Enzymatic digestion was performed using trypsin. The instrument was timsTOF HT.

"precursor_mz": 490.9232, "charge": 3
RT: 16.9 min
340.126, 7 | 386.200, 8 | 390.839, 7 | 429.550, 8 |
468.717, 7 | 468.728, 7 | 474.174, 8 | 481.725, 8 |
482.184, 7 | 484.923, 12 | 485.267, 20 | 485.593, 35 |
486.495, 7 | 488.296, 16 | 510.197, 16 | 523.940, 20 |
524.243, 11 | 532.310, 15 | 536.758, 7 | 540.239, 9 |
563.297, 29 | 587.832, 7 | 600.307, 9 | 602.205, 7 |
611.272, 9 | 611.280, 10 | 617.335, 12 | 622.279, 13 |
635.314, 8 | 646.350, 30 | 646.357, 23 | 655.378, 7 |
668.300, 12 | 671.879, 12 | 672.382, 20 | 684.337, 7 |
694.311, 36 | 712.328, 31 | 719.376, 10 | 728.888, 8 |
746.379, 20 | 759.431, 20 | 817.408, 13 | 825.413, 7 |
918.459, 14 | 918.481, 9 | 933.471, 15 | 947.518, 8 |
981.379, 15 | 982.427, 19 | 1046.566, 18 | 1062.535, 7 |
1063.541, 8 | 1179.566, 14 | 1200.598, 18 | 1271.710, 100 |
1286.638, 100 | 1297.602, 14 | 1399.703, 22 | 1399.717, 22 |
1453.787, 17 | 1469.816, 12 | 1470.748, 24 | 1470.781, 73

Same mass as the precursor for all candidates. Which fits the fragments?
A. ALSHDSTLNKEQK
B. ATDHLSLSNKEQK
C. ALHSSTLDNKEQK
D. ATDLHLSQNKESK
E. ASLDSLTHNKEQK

Chosen: A (ALSHDSTLNKEQK).

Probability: 99%
Interpreted peaks: 340.126 is int SHD | 386.200 is y3-H2O | 429.550 is y11³⁺ | 484.923 is parent-H2O³⁺ | 524.243 is b5 | 532.310 is y4 | 600.307 is y10²⁺ | 611.280 is b6 | 635.314 is y11-NH3²⁺ | 646.350 is y5 | 684.337 is a7 | 694.311 is b7-H2O | 712.328 is b7 | 759.431 is y6 | 825.413 is b8 | 947.518 is y8 | 1062.535 is y9 | 1063.541 is y9+i | 1179.566 is b11-NH3 | 1286.638 is y11 | 1399.717 is y12 | 1470.748 is parent